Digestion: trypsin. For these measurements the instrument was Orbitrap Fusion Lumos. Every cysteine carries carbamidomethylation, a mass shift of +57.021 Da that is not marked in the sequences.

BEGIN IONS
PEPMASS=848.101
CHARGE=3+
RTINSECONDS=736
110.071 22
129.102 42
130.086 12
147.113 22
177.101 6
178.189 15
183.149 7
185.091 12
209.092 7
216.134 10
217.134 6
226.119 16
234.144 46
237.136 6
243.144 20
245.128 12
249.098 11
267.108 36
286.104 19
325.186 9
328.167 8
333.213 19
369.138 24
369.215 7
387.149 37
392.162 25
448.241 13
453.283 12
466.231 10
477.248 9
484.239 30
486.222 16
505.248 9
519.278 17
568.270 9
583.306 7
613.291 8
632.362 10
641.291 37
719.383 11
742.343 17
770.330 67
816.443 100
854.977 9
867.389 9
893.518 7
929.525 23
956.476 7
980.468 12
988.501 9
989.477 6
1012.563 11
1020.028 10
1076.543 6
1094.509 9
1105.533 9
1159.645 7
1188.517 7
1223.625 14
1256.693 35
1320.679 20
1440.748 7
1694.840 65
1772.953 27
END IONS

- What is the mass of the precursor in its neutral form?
  The calculation (m/z − 1.00728) × 3 returns 2541.281 Da.

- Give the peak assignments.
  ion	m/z
y1 +K	147.113
y2 +S	234.144
y3 +V	333.213
y4 +D	448.241
y5 +A	519.278
y6 +L	632.362
y7 +S	719.383
y8 +P	816.443
y9 +L	929.525
y11 +FM[Oxidation]	1223.625
y12 +P	1320.679
y16	1772.953
y18++ +HE	1020.028
b6	641.291
b7 +E	770.330
b8 +P	867.389
b9 +I	980.468
b10 +N	1094.509
b20++	1105.533
y1-H2O	129.102
y1-NH3	130.086
y2-H2O	216.134
y10-CH4SO	1012.563
y12-CH4SO	1256.693
b3-H2O	286.104
b4-H2O	387.149
b5-H2O	486.222
a6	613.291
int(PS)	185.091
int(PF-CO)	217.134
int(VH)	237.136
int(NK)	243.144
int(PF)	245.128
int(HE-H2O)	249.098
int(HE)	267.108
int(PIN)	325.186
int(PSLA)	369.215
int(PFM[Oxidation])	392.162
int(PINK)	453.283
int(PSLAD)	484.239
int(PFM[Oxidation]L)	505.248
int(PSLADV)	583.306
immonium H	110.071

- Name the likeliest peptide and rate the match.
  DSTTVHEPINKPFM[Oxidation]LPSLADVSK - 0.99

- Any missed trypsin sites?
  Zero.

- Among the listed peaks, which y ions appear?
  y1, y2, y3, y4, y5, y6, y7, y8, y9, y11, y12, y16 and y18.